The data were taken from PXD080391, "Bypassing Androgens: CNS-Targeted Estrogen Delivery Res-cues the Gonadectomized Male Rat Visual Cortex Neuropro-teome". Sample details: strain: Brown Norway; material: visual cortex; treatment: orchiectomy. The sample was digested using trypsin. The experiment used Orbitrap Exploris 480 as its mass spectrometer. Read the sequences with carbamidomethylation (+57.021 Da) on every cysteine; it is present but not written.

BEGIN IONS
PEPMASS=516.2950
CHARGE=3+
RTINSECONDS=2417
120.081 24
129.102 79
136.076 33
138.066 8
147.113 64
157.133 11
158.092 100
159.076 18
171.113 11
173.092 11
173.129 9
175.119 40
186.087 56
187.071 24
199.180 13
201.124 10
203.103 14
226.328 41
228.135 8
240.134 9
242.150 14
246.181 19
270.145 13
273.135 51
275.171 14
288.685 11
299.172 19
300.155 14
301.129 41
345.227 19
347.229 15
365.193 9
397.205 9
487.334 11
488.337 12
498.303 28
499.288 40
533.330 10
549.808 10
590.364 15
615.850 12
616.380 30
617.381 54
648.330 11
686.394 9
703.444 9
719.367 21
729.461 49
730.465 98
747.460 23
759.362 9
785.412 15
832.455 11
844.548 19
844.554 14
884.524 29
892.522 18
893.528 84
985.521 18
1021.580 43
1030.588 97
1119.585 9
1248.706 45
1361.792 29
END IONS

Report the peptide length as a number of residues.
15 residues.

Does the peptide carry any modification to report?
No.

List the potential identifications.
NALGAVHHTISVTVK
Reliability: 99%

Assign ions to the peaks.
y1-H2O 129.102
y1 147.113
a2 158.092
b2 186.087
int. GAV 228.135
int. ALG 242.150
y2 246.181
b3 299.172
y3 347.229
int. GAVH 365.193
y5 533.330
y12-H2O^2 615.850
y7 747.460
y8 884.524
y9 1021.580
y12 1248.706
y13 1361.792
Likely also present: GELLEAIKR, 2+, precursor 514.81. Ions: y1 175.119, b2 187.071, b3 300.155, y4 487.334, y5 616.380, y6 729.461